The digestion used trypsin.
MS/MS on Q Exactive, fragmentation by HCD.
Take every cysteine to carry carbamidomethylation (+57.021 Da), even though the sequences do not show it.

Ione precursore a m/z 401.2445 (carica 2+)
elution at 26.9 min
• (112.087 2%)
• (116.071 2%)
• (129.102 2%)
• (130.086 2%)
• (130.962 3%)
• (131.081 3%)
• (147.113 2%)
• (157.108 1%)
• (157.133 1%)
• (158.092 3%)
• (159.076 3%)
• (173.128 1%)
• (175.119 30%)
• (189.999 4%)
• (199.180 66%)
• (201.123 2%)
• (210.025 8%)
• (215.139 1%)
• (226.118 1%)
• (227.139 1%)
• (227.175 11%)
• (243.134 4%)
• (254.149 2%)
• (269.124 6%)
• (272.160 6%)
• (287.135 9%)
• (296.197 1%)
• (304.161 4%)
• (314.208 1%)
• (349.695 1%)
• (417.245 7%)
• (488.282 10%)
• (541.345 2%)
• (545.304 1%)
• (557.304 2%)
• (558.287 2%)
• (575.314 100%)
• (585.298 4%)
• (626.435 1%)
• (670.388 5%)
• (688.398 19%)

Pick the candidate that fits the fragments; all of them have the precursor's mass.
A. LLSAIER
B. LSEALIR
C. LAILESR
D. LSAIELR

A, namely LLSAIER. Ion types: b and y; matched: 8 for A, 3 for B, 2 for C and 5 for D.

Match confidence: secure, 98%
Annotated peaks: {"y5": 575.314, "a2": 199.180, "y1": 175.119, "y6": 688.398, "b2": 227.175, "y4": 488.282, "y2-NH3": 287.135, "y3": 417.245, "int. LSA": 272.160, "y6-H2O": 670.388, "y2": 304.161, "int. IE": 243.134, "y1-NH3": 158.092, "int. SA": 159.076, "int. SA-CO": 131.081, "y5-H2O": 557.304, "y5-NH3": 558.287, "immonium R-NH3": 112.087, "int. LSA-H2O": 254.149, "int. LS": 201.123, "int. LS-CO": 173.128, "int. IE-CO": 215.139, "y1-H2O": 157.108, "b3": 314.208, "b3-H2O": 296.197}